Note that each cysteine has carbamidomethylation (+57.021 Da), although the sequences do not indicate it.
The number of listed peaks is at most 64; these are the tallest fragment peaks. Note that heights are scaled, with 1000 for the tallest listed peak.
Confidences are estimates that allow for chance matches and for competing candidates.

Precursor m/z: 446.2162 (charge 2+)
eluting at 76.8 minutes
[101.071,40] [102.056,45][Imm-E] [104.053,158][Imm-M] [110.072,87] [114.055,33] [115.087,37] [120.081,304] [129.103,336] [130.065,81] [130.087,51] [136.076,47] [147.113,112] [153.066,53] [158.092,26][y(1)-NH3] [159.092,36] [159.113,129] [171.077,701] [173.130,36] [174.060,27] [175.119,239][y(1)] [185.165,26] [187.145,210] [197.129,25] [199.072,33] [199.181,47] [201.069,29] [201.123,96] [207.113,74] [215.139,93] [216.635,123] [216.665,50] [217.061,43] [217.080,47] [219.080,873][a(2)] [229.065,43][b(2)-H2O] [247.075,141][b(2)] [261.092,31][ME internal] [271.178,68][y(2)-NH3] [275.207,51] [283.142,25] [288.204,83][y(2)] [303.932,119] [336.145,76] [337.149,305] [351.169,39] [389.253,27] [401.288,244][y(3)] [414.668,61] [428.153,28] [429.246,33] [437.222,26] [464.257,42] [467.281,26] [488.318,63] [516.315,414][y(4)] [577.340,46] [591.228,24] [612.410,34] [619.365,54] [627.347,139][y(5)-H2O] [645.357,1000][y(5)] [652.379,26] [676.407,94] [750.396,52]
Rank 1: DMEDLLR
Probability: 0.99
Could also be: none in contention
Modified residues: none; Molecular formula: C36H62N10O14S; Share of listed intensity explained: 45%

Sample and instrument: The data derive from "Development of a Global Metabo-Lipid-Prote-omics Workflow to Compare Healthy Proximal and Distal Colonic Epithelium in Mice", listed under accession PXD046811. organism=Mus musculus. The sample: genotype: wild type; health: healthy. For digestion, trypsin was used. Fragment spectra were generated by HCD and measured on Q Exactive HF-X.